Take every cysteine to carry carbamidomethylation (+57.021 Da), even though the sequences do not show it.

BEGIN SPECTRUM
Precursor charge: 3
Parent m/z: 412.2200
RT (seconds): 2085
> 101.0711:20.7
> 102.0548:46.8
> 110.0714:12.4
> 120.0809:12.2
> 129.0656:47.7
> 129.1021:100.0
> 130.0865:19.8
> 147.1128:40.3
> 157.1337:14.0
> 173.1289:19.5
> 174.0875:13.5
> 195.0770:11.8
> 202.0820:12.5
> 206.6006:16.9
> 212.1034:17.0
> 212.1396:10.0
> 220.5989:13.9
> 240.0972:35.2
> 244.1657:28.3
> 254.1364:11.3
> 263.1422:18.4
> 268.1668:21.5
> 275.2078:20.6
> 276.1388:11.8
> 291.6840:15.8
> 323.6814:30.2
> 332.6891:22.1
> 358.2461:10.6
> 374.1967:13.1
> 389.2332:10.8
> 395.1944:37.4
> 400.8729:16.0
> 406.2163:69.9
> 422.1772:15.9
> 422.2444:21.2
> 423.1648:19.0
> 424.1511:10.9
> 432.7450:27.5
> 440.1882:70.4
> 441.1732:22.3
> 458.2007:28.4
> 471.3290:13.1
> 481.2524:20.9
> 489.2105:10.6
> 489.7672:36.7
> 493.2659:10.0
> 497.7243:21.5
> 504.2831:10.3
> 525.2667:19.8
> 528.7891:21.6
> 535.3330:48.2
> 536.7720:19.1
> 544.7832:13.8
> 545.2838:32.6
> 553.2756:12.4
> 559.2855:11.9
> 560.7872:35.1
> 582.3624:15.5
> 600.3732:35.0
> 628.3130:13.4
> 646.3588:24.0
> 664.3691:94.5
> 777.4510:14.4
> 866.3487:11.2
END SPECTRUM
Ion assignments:
y1: 147.1128
y2: 275.2078
y3: 422.2444
y4: 535.3330
y4^2: 268.1668
y5: 664.3691
y5^2: 332.6891
y6: 777.4510
y6^2: 389.2332
y7^2: 432.7450
y8^2: 489.7672
b4: 458.2007
b9^2: 544.7832
y1-H2O: 129.1021
y1-NH3: 130.0865
y3-CH4SO: 358.2461
y4-CH4SO: 471.3290
y5-CH4SO: 600.3732
y5-H2O: 646.3588
y5-H2O^2: 323.6814
y8-NH3^2: 481.2524
y9-NH3^2: 545.2838
b2-NH3: 240.0972
b4-H2O: 440.1882
b4-NH3: 441.1732
b5-H2O: 553.2756
a1: 101.0711
prec-H2O^3: 406.2163
int. NS-CO: 174.0875
int. NS: 202.0820
int. M[Oxidation]K: 276.1388
immonium E: 102.0548
Proposed sequence: QQNSIELM[Oxidation]KK
P(correct): 99%
Next best: nothing close
Calculated monoisotopic mass: 1233.6387 Da
Precursor error: -0.4 ppm
Bond coverage: 8 of 9
Observed mass: 1233.638 Da
Residues whose order the peaks leave open: none

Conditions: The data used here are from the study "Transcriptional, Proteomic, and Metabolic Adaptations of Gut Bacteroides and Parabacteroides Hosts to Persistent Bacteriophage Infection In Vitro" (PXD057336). Digestion was done with trypsin. How were the spectra acquired? On Orbitrap Exploris 480, using HCD.